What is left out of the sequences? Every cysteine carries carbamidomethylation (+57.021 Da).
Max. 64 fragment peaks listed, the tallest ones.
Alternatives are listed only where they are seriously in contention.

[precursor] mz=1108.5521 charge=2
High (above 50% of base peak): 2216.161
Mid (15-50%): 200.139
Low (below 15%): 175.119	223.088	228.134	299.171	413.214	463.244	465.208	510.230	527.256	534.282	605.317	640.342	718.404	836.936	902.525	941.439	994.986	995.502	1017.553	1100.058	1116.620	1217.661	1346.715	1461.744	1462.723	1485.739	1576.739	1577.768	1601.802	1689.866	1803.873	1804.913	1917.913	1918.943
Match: NIANNLDDETVDALLAACRK (confidence 0.99)
Modifications: only the fixed ones; Elemental formula: C91H154N28O34S; Mass error: -0.3 ppm; Matched intensity: 45%; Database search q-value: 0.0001; Species: Nitrososphaera viennensis; Order not fixed by the main ion series: N1-I2, A13-L14, C18-K20
Peaks accounted for: 200.139 a2, 228.134 b2, 299.171 b3, 413.214 b4, 463.244 y3, 510.230 b5-NH3, 527.256 b5, 534.282 y4, 605.317 y5, 640.342 b6, 718.404 y6, 902.525 y8, 994.986 y18^2, 1017.553 y9, 1116.620 y10, 1217.661 y11, 1346.715 y12, 1461.744 y13, 1689.866 y15, 1803.873 y16, 1917.913 y17

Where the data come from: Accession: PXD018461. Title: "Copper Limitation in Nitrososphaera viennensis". Sampled organism(s): Nitrososphaera viennensis EN76. Experimental condition: strain: EN76; material: cells; treatment: copper limitation (TETA chelator); time: 13 days; extract: TRIzol protein extract. For digestion, trypsin was used. Analysis was carried out on Q Exactive Plus. Where isotope peaks gave a fragment's charge, it was converted to its singly charged m/z.